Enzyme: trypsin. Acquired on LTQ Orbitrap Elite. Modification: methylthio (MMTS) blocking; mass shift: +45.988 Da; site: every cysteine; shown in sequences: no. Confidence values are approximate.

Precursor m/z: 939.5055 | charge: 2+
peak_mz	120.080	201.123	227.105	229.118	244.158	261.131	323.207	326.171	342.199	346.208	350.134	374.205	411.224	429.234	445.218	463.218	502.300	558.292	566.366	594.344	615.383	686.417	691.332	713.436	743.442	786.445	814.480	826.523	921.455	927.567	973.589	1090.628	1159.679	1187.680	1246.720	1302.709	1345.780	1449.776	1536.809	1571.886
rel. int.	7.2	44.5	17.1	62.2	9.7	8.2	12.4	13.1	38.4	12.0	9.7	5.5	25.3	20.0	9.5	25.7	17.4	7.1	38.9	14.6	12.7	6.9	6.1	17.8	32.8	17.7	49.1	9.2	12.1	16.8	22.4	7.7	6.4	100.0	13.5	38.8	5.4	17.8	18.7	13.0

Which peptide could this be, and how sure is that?
DILSFDPYIAGALGVQAK
Probability correct: 99%

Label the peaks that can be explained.
346.208: y3; 502.300: y5; 615.383: y6; 686.417: y7; 743.442: y8; 814.480: y9; 927.567: y10; 1090.628: y11; 1187.680: y12; 594.344: y12++; 1302.709: y13; 1449.776: y14; 1536.809: y15; 229.118: b2; 342.199: b3; 429.234: b4; 691.332: b6; 411.224: b4-H2O; 558.292: b5-H2O; 201.123: a2; 350.134: SFD internal; 374.205: PYI internal; 463.218: LSFD internal; 120.080: F immonium

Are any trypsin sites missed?
None were missed.

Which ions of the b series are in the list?
b2, b3, b4 and b6.

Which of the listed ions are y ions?
y3, y5, y6, y7, y8, y9, y10, y11, y12, y13, y14 and y15.